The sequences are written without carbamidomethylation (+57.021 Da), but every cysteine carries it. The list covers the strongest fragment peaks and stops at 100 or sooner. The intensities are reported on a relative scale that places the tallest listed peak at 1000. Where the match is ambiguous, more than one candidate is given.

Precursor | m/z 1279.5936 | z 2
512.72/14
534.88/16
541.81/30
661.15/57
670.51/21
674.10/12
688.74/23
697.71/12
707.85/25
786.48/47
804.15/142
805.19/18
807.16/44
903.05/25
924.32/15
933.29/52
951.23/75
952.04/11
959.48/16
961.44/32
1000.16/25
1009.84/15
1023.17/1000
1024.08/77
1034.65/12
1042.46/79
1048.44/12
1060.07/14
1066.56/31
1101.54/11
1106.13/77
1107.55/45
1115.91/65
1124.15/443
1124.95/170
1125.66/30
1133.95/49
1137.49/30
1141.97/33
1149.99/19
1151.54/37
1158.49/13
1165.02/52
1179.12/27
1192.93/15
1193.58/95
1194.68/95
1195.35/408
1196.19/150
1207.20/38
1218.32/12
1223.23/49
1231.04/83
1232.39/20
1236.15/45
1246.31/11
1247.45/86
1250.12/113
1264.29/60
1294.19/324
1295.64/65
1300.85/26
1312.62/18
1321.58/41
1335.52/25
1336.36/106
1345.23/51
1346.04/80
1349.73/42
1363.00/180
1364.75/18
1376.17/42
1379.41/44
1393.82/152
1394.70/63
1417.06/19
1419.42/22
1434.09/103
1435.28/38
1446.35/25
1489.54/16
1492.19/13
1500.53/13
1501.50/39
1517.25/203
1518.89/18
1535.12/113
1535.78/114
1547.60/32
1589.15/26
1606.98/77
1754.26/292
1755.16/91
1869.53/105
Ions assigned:
* 661.15 = a(6)
* 804.15 = b(7)
* 805.19 = b(7) iso1
* 933.29 = b(8)-H2O
* 951.23 = b(8)
* 952.04 = b(8) iso1
* 1023.17 = y(9)
* 1024.08 = y(9) iso1
* 1124.15 = y(10)
* 1137.49 = a(10)
* 1195.35 = y(11)
* 1196.19 = y(11) iso1
* 1247.45 = b(11)-NH3
* 1264.29 = b(11)
* 1294.19 = y(12)
* 1335.52 = a(12)
* 1535.78 = b(14)
* 1869.53 = y(17)
Best match: IQGGWFDFDVVVATPDM[Oxidation]M[Oxidation]GEVGR (confidence 0.99)
Modifications: oxidation on M17 and oxidation on M18 | Elemental formula: C113H168N28O36S2 | Monoisotopic mass: 2557.1617 Da | Precursor error: +4.3 ppm | Explained intensity: 46% | Bond coverage: 7 of 22 | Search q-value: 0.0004 | Source protein: Large ribosomal subunit protein uL1 (rplA, A0A2T5IJB3) | Location: 104-126 | Precursor neutral mass: 2557.173 Da | Order not shown by the fragments: I1-F6, D9-V11, P15-R23

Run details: Origin (species): Trichococcus patagoniensis. Proteolysis was carried out with trypsin. Instrument used: LTQ Orbitrap. Fragmentation used: CID. Fragment tolerance: 0.5 m/z.